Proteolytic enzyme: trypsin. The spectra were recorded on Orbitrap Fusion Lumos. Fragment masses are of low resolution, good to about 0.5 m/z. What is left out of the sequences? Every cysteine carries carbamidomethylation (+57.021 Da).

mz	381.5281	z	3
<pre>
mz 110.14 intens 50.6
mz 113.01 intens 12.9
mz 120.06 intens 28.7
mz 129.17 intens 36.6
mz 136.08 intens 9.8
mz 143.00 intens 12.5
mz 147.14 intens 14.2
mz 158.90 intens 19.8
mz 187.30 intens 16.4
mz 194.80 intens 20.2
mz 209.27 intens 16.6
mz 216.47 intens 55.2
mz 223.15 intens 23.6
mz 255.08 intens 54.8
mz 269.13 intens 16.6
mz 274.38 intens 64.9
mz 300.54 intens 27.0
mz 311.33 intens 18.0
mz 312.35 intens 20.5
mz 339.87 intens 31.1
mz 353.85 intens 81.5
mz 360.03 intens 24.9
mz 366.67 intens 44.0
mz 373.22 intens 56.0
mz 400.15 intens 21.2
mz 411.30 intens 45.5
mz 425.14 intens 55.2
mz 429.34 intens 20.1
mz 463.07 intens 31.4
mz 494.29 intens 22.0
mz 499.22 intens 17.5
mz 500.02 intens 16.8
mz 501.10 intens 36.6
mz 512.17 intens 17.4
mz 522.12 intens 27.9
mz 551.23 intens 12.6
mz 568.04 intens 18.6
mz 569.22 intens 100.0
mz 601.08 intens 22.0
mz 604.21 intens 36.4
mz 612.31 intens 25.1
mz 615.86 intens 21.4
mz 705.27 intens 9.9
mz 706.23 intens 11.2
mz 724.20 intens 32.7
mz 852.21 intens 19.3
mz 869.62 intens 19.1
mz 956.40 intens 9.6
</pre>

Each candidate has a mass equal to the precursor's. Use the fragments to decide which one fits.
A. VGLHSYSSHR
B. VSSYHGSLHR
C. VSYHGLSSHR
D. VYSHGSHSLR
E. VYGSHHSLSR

Final answer: B, VSSYHGSLHR.

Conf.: 99%
Peaks accounted for: 110.14 is imm. H, 136.08 is imm. Y, 158.90 is a2, 312.35 is y2, 353.85 is y6++, 360.03 is b7++, 425.14 is y3, 494.29 is y4-H2O, 512.17 is y4, 522.12 is y9++, 569.22 is y5, 706.23 is y6, 956.40 is y8